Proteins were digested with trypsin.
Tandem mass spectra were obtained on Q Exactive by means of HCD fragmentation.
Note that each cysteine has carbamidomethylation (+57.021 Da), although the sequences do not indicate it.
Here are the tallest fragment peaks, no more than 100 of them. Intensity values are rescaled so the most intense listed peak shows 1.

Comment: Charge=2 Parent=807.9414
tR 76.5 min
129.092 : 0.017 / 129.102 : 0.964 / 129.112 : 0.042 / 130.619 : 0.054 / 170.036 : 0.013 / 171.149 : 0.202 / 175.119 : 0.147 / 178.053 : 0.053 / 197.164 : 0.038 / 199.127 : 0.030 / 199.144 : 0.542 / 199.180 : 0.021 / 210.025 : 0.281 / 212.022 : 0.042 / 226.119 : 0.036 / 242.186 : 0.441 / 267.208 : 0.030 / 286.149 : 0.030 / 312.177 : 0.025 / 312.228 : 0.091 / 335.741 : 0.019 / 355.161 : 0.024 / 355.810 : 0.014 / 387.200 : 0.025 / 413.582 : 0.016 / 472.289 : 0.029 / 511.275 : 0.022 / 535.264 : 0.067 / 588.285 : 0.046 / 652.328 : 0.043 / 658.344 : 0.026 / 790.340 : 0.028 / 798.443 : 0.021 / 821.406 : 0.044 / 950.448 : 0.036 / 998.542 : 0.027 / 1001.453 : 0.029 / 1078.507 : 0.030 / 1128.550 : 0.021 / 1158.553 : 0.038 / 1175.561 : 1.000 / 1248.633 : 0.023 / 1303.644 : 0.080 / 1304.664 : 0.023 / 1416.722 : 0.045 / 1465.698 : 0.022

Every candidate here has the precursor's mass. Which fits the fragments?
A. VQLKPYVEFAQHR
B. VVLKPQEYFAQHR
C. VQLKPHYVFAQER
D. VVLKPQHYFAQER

Which one? B, VVLKPQEYFAQHR.

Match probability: 99%
Identified fragments: 129.112 is R immonium, 171.149 is a2, 175.119 is y1, 199.144 is b2, 226.119 is internal-PQ, 242.186 is internal-LK, 312.177 is y2, 312.228 is b3, 355.161 is internal-PQE, 511.275 is y4, 588.285 is y9^2, 652.328 is y10^2, 658.344 is y5, 821.406 is y6, 950.448 is y7, 1078.507 is y8, 1175.561 is y9, 1303.644 is y10, 1416.722 is y11